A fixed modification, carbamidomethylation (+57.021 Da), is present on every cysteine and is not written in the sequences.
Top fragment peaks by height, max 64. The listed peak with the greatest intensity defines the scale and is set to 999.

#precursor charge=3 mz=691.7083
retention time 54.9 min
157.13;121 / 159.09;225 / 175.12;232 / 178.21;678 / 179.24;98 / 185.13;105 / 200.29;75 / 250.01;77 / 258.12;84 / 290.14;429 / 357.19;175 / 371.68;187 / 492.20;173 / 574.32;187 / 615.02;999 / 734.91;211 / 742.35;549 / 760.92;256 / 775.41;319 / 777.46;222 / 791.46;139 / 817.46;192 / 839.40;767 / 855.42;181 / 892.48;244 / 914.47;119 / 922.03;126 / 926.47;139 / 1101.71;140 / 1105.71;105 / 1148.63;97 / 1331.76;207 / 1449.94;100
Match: DDPILRVPQLAIHLSDDR
Probability: 0.90
Runners-up: none found
Chemical formula: C90H149N27O29; Mass error: +0.8 ppm; From protein: Probable M18 family aminopeptidase 2 (apeB, I7FLC6); Position in protein: 141-158; Species: Mycolicibacterium smegmatis; Cleavage: one end was not made by the enzyme
Fragment ions: 175.12 [y1+]; 290.14 [y2+]; 492.20 [y4+]; 742.35 [y6+]; 371.68 [y6++]; 855.42 [y7+]; 926.47 [y8+]; 922.03 [y16++]; 615.02 [y16+++]; 574.32 [b10++]; 1331.76 [b12+]; 734.91 [b13++]; 791.46 [b14++]; 892.48 [b16++]

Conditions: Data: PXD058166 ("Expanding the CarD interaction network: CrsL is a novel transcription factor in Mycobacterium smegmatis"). Organism of origin: Mycolicibacterium smegmatis. Sample details: material: cells; genotype: ApeB-FLAG; treatment: anhydrotetracycline induction; dose: 10 ng/mL anhydrotetracycline; time: stationary phase (24 h); medium: Middlebrook 7H9 with 0.2% glycerol and 0.05% Tween 80; extract: anti-FLAG immunoprecipitation eluate. The protease used was trypsin. The mass spectrometer used was Orbitrap Fusion Lumos, with HCD as the fragmentation method.